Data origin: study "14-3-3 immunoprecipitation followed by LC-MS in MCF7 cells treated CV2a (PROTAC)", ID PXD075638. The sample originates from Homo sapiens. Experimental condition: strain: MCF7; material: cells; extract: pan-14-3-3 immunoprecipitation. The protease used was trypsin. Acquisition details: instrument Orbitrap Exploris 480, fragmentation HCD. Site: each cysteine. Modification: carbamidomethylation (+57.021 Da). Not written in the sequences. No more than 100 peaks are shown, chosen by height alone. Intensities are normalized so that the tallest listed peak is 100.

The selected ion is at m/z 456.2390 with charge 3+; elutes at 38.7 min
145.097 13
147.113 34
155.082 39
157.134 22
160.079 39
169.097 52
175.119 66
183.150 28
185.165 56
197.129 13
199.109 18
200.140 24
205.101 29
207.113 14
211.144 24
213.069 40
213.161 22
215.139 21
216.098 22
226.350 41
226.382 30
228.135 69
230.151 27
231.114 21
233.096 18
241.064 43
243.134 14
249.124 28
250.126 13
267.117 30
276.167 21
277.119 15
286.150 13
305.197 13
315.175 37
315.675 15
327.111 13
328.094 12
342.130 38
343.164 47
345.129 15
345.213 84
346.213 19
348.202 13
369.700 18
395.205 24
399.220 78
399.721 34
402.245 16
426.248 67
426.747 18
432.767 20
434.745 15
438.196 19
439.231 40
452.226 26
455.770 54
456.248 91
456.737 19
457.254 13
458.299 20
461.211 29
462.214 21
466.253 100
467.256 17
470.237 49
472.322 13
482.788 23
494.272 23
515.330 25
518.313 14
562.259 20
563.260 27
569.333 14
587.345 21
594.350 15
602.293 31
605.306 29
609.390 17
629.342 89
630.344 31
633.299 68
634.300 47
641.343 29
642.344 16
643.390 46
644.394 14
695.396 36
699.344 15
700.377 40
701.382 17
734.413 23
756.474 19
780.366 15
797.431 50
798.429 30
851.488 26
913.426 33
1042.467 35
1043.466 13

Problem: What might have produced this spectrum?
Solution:
- REPSYFEIPTK (prob. 0.99)

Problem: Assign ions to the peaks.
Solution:
  147.113 y1
  230.151 y2-H2O
  286.150 b2
  345.213 y3
  452.226 b4-H2O
  458.299 y4
  470.237 b4
  569.333 y5-H2O
  587.345 y5
  602.293 b10-NH3 2+
  605.306 a5
  633.299 b5
  634.300 b5 isotope
  734.413 y6
  780.366 b6
Probably mixed in: MTPEDLTAIGVTKPGHR, charge 4, m/z 456.49; its peaks: y1 175.119, b2 233.096, y4 466.253, y5 594.350, y6 695.396, y8 851.488